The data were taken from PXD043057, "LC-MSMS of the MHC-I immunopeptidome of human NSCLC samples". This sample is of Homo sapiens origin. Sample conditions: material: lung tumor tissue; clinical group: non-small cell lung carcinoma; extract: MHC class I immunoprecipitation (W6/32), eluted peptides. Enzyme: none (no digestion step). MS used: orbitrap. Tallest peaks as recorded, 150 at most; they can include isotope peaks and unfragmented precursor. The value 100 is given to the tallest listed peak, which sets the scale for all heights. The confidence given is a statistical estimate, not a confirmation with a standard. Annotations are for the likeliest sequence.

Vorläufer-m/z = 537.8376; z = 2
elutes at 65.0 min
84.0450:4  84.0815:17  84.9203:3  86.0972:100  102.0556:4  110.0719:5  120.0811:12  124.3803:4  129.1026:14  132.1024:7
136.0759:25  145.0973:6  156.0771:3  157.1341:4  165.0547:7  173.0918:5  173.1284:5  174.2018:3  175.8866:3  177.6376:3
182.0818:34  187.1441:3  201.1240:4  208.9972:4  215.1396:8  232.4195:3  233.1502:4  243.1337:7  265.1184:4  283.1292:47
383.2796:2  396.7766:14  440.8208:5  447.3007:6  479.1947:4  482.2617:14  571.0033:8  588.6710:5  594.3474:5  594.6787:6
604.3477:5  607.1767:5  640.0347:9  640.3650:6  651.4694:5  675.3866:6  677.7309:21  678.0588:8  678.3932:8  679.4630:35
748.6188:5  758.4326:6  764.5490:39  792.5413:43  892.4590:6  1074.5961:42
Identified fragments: 182.0818 [y1 +Y]; 283.1292 [y2 +T]; 679.4630 [b6]; 792.5413 [b7 +I]; 396.7766 [b7^2]; 447.3007 [b8^2 +T]; 265.1184 [y2-H2O]; 651.4694 [a6]; 764.5490 [a7]; 187.1441 [IT-CO internal]; 215.1396 [IT internal]; 84.0815 [imm(K-NH3)]; 86.0972 [imm(L/I)]; 136.0759 [imm(Y)]
Rank 1: KPRALLITY
Chance of being right: 90%
Modified residues: none | Elemental formula: C51H87N13O12 | Calculated mass: 1073.6597 Da | Precursor mass error: +0.9 ppm | Intensity explained: 57% | Bonds covered: 3 of 8 | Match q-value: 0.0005 | Species: Homo sapiens